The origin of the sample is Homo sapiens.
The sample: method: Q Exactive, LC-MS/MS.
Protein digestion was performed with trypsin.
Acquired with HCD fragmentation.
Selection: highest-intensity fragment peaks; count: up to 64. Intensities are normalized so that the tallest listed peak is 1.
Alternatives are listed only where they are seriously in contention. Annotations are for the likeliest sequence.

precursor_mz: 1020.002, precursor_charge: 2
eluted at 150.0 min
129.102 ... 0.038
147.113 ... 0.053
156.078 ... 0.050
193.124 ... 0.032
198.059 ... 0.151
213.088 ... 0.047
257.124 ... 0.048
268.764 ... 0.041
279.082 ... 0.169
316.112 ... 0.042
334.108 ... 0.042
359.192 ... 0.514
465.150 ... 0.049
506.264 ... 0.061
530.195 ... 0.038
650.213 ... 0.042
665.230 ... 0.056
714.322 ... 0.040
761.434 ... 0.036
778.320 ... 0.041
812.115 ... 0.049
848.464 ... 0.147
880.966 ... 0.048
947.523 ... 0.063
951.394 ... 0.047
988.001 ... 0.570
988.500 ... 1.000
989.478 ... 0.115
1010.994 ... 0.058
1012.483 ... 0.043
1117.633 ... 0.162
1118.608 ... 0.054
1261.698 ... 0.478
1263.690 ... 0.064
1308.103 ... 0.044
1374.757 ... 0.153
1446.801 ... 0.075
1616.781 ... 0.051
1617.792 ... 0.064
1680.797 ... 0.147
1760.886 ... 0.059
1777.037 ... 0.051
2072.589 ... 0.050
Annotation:
| m/z | ion |
|---|---|
| 147.11 | y1 |
| 359.19 | y3 |
| 506.26 | y4 |
| 761.43 | y6 |
| 848.46 | y7 |
| 947.52 | y8 |
| 1117.63 | y10 |
| 1261.70 | y12 |
| 1374.76 | y13 |
| 1760.89 | y17 |
| 880.97 | y17^2 |
| 279.08 | b2 |
| 465.15 | b4 |
| 665.23 | b6 |
| 778.32 | b7 |
| 1680.80 | b16 |
| 129.10 | y1-18 |
| 530.20 | b5-64 |
| 988.00 | parent-64^2 |
| 1010.99 | parent-18^2 |
| 213.09 | int PD |
| 316.11 | int ADE |
| 988.50 | parent-64^2 isotope |
Candidate peptides:
1) M[Oxidation]MADEALGSGLVSRVFPDK | 0.50
2) MM[Oxidation]ADEALGSGLVSRVFPDK | 0.50
The peaks do not settle the modification site.
Source protein: Delta(3,5)-Delta(2,4)-dienoyl-CoA isomerase, mitochondrial (ECH1, Q13011) | Protein positions: 232-250